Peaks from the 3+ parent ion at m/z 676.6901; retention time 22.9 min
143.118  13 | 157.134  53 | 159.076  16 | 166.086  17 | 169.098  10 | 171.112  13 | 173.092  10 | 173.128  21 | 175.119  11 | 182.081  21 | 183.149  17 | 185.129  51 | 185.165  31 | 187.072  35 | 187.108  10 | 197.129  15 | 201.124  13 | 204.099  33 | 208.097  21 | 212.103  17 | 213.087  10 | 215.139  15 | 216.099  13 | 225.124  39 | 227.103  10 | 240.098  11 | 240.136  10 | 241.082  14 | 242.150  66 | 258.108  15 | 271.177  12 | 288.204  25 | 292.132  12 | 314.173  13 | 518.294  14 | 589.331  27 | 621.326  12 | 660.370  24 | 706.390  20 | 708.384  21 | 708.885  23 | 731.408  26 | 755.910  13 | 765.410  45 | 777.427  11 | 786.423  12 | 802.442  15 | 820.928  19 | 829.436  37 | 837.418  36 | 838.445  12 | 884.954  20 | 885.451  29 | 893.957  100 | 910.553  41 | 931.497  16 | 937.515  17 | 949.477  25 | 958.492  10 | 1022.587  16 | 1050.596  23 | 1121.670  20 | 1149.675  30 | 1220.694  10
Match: LQEQNSQLREAAAATERL - 0.99
PTMs: none
Calculated mass: 2027.0396 Da
Precursor error: +4.4 ppm
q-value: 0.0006
Source protein: Cell shape-determining protein MreC (NITMOv2_0869, A0A0K2G8W5)
Position in protein: 90-107
Species: Nitrospira moscoviensis
Precursor neutral mass: 2027.048 Da
Order not fixed by the main ion series: L1-Q2, S6-E10, T15-E16, R17-L18
Fragment matches:
225.124 → b2-NH3
242.150 → b2
271.177 → y2-NH3
288.204 → y2
518.294 → y4
589.331 → y5
660.370 → y6
708.384 → y13^2
708.885 → y13^2+i
731.408 → y7
765.410 → y14^2
802.442 → y8
820.928 → y15-NH3^2
829.436 → y15^2
884.954 → y16-H2O^2
885.451 → y16-NH3^2
893.957 → y16^2
949.477 → y17-NH3^2

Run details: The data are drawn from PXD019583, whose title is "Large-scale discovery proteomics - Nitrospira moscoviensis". The biological material was derived from Nitrospira moscoviensis. Sample details: strain: M-1; genome: NZ_CP011801.1; material: cells; medium: NOB mineral salts medium with nitrite; setting: membrane bioreactor, steady state; extract: membrane protein fraction (DDM solubilised). Enzymatic digestion was performed using chymotrypsin. Spectra were acquired on Q Exactive.